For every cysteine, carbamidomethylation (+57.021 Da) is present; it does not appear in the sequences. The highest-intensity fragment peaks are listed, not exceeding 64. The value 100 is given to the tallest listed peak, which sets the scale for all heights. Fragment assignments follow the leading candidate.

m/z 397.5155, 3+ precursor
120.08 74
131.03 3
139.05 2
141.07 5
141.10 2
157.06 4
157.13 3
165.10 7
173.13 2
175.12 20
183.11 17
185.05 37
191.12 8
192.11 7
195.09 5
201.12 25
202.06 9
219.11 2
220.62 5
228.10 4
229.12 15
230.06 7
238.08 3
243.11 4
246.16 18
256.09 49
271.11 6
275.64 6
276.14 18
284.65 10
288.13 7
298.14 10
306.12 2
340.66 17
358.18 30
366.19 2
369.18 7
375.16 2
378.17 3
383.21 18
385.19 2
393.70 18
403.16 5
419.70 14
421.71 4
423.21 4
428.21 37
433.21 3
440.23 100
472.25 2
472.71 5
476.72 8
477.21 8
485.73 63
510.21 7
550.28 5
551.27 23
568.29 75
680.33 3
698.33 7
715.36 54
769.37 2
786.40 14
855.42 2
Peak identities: nothing assigned
Best candidate: unassigned
Observed mass: 1189.525 Da

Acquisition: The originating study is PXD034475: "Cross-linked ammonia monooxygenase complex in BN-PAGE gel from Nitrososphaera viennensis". Sample source (organism): Nitrososphaera viennensis EN76. The sample: strain: EN76; material: membrane protein complex (ammonia monooxygenase band); treatment: DSSO cross-linking; medium: freshwater medium with ammonium chloride and pyruvate, continuous culture; extract: DDM membrane extract, BN-PAGE band 7. The sample was digested using trypsin. Mass spectrometer: Q Exactive HF. Fragmentation method: HCD.